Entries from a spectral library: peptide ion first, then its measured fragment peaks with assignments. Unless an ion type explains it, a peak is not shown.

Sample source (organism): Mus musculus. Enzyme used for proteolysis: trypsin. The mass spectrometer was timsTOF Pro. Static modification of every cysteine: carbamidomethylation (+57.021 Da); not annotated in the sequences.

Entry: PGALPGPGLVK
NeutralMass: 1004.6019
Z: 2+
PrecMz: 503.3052
ions:
  226.119: 4  # b3
  309.157: 1  # internal PGPG
  311.207: 8  # a4
  334.213: 1  # y7²⁺
  339.203: 4  # b4
  367.235: 1  # internal PGLV
  422.240: 7  # internal PGPGL
  436.255: 4  # b5
  513.341: 5  # y5
  570.363: 11  # y6
  629.345: 1  # b8-H2O
  647.351: 5  # b8
  667.412: 100  # y7
  760.437: 4  # b9
  780.497: 10  # y8
  851.528: 6  # y9
  908.555: 13  # y10
Probability: 99%

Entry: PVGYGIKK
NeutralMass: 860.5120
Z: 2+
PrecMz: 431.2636
ions:
  221.091: 2  # internal GY
  254.151: 1  # b3
  275.209: 6  # y2
  278.115: 4  # internal GYG
  370.279: 1  # y3-H2O
  377.180: 4  # internal VGYG
  388.289: 4  # y3
  389.218: 3  # a4
  391.197: 4  # internal GYGI
  417.211: 3  # b4
  445.311: 14  # y4
  446.239: 6  # a5
  462.272: 5  # internal YGIK
  474.235: 8  # b5
  559.323: 7  # a6
  587.320: 3  # b6
  608.381: 10  # y5
  665.397: 100  # y6
  764.465: 69  # y7
Probability: 99%